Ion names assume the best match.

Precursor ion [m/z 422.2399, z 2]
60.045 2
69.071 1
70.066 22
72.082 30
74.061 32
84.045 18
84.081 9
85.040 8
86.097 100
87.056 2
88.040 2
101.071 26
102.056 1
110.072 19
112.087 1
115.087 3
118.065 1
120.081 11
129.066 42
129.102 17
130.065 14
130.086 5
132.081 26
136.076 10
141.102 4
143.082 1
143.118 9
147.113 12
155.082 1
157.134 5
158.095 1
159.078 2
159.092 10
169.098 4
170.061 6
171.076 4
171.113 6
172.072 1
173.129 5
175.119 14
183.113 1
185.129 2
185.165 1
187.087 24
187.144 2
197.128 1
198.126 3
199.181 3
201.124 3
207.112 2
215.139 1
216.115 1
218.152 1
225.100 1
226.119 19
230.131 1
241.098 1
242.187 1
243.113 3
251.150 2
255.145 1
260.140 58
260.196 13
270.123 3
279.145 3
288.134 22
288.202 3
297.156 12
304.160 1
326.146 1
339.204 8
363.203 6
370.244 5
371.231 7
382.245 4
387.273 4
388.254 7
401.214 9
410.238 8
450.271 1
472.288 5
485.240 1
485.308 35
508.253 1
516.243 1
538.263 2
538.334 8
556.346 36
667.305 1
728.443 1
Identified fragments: 147.113 y1; 260.196 y2; 388.254 y3; 485.308 y4; 556.346 y5; 288.134 b2; 129.102 y1-H2O; 130.086 y1-NH3; 242.187 y2-H2O; 370.244 y3-H2O; 371.231 y3-NH3; 363.203 y6-NH3^2; 270.123 b2-H2O; 74.061 a1; 260.140 a2; 141.102 internal-AP-CO; 169.098 internal-AP; 198.126 internal-PQ-CO; 226.119 internal-PQ; 297.156 internal-APQ; 339.204 internal-PQL; 410.238 internal-APQL; 70.066 immonium P; 84.045 immonium Q-NH3; 84.081 immonium K-NH3; 86.097 immonium L/I; 101.071 immonium Q; 159.092 immonium W
First choice: TWAPQLK
Conf.: 99%
Mods: none
Precursor mass error: +0.2 ppm
Matched intensity: 60%
Cleavages seen: 5 of 6
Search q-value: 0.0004

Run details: Sample origin: Glycine max. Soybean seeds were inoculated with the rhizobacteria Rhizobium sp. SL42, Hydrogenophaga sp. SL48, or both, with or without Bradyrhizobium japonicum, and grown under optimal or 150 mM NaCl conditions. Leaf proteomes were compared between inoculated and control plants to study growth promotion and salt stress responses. The sample: material: leaf; setting: growth chamber, vermiculite; time: 28 days after planting. Cleavage enzyme: trypsin. The instrument in this experiment was Q Exactive HF.